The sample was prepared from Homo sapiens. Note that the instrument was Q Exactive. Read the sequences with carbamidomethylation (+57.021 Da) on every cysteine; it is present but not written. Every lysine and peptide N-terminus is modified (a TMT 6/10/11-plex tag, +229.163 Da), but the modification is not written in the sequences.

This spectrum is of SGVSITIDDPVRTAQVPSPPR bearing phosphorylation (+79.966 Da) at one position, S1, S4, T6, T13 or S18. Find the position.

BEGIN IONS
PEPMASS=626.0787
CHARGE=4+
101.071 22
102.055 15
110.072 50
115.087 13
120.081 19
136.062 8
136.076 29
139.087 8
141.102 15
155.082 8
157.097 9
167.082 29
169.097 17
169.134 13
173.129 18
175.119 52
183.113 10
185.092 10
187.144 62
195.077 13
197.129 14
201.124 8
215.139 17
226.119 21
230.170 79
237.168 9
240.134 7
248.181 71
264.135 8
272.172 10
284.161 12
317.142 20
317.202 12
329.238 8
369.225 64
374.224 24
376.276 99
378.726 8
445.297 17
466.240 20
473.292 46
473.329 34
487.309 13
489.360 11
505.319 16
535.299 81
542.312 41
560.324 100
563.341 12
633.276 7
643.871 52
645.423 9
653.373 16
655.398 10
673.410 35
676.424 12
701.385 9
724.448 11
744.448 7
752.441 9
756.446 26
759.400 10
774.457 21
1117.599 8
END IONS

Take y5++ at 317.142 and y5 at 633.276: this evidence fits S18 and not T13. There is a fit between y5++ at 317.142, b6 at 774.457 and b9 at 1117.599 and S18, and none between y5++ at 317.142, b6 at 774.457 and b9 at 1117.599 and T6. Agreement with b4 at 560.324, b5 at 673.410 and b6 at 774.457 is found for S18 but not for S4. The modification is assigned to S18: SGVSITIDDPVRTAQVPS(ph)PPR.

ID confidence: 0.99
Annotation: immonium Q at 101.071 | internal GV at 157.097 | internal PV-CO at 169.134 | internal SI-CO at 173.129 | y1 at 175.119 | internal SI-H2O at 183.113 | internal IT-CO at 187.144 | internal PV at 197.129 | internal SI at 201.124 | internal IT at 215.139 | intact tag at 230.170 | y2 at 272.172 | y5++ at 317.142 | b1 at 317.202 | y3 at 369.225 | b2 at 374.224 | a3 at 445.297 | b3 at 473.292 | y5-H3PO4 at 535.299 | b4-H2O at 542.312 | b4 at 560.324 | y5 at 633.276 | y12-H3PO4++ at 643.871 | a5 at 645.423 | internal PVRTAQ at 653.373 | b5-H2O at 655.398 | b5 at 673.410 | y13-H3PO4++ at 701.385 | b6-H2O at 756.446 | b6 at 774.457 | b9 at 1117.599